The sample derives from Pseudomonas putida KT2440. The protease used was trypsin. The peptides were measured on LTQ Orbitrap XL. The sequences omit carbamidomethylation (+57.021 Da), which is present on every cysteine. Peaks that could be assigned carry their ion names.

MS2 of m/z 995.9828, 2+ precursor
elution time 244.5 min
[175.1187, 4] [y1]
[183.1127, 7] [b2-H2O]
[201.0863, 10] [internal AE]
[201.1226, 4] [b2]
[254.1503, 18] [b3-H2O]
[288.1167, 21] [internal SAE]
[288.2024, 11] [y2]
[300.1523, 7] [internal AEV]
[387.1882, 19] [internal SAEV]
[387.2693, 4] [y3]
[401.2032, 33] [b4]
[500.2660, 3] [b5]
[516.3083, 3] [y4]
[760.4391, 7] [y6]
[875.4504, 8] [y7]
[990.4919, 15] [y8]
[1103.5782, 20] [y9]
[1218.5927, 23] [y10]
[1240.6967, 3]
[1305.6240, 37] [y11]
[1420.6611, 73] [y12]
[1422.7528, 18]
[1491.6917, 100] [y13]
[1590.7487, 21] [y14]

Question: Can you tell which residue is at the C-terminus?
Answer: R, that is, arginine.

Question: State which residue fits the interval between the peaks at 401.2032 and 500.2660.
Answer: Between the peaks lies a gap of 99.0628, matching valine (V), for which the residue mass is 99.0684.

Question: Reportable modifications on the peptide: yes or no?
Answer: Yes. Modification(s): deamidation on N12.

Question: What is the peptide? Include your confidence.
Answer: LSAEVADSDLDN(+0.98)MLEVLR
Confidence: 0.99

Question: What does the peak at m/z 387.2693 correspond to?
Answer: m/z 387.2693 is assigned as y3, that is, the last 3 residues (VLR), charge 1+.

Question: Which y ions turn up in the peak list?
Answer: y1, y2, y3, y4, y6, y7, y8, y9, y10, y11, y12, y13 and y14.